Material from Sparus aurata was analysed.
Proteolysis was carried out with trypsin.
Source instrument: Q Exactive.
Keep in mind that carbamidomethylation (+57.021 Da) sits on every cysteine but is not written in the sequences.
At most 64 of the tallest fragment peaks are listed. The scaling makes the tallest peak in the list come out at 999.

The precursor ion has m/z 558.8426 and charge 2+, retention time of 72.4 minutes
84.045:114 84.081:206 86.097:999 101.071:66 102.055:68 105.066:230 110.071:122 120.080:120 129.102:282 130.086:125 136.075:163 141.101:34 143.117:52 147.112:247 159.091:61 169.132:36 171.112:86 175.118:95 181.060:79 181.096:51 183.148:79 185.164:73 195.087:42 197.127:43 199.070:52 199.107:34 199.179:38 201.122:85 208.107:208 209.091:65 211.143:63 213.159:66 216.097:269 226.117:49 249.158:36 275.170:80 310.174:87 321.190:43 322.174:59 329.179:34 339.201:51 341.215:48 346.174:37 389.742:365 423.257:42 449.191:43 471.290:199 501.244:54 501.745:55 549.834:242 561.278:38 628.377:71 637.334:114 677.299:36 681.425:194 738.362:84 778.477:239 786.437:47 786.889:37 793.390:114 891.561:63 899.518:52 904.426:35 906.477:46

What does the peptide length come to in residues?
The peptide has 11 residues.

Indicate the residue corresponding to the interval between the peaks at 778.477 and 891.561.
Spacing 113.084 -> leucine or isoleucine (L/I), residue mass 113.084.

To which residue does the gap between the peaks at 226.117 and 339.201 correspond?
gap=113.084; residue=leucine or isoleucine (L/I); residue mass=113.084

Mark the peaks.
84.045 = Q-NH3 immonium; 84.081 = K-NH3 immonium; 86.097 = L/I immonium; 101.071 = a1; 129.102 = y1-H2O; 130.086 = y1-NH3; 147.112 = y1; 169.132 = internal PV-CO; 183.148 = internal PL-CO; 197.127 = internal PV; 201.122 = y2-NH3; 208.107 = b2-H2O; 209.091 = b2-NH3; 211.143 = internal PL; 226.117 = b2; 275.170 = y3; 321.190 = b3-H2O; 322.174 = b3-NH3; 339.201 = b3; 341.215 = y7++; 389.742 = y8++; 471.290 = y5; 549.834 = parent-H2O++; 628.377 = b6-H2O; 681.425 = y7; 778.477 = y8; 891.561 = y9

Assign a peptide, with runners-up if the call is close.
QPLPPLPVGAK
Assignment confidence: 0.99
Alternative assignments: none found
Another precursor seems to contribute: SQLYTVIYK (2+, m/z 557.81): 216.097 = b2; 310.174 = y2; 329.179 = b3; 423.257 = y3; 786.437 = y6; 899.518 = y7